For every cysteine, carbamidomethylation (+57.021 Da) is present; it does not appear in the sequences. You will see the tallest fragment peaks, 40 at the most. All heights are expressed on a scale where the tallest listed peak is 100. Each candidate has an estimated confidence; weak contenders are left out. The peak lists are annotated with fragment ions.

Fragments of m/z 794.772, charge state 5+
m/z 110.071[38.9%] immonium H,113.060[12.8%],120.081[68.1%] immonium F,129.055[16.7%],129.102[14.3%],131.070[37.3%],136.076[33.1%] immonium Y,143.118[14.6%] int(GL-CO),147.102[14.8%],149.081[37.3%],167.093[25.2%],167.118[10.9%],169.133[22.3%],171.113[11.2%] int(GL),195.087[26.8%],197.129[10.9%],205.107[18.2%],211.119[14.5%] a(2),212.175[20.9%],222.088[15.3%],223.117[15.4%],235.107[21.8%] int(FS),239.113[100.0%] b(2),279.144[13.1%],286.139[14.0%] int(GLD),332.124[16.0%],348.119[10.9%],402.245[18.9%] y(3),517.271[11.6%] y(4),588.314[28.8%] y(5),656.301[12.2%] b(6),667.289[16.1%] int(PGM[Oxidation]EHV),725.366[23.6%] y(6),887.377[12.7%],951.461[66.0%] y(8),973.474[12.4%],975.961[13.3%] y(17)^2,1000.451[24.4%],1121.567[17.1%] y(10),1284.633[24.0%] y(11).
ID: THSDSKPYGPMSVGLDFSLPGM[Oxidation]EHVYGIPEHADNLR
Posterior probability: 85%
Competing matches: other (15%)
Modifications: oxidation on M22
Intensity explained: 58%
Backbone bonds with an ion: 10 of 35
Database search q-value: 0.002
Protein match: Neutral alpha-glucosidase AB (GANAB, Q14697)
Protein positions: 232-267
Organism: Homo sapiens
Observed mass: 3968.824 Da
Stretches of unproven order: T1-H2, S3-K6, P7-L19, P20-V25, G27-I28, P29-E30, N34-R36

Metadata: Derived from Homo sapiens. Sample conditions: material: cultured cells incubated with human plasma; treatment: human plasma and biotin (TurboID proximity labeling); extract: streptavidin pull-down of biotinylated proteins. The digest was prepared with trypsin. Spectra were recorded on Q Exactive using HCD fragmentation.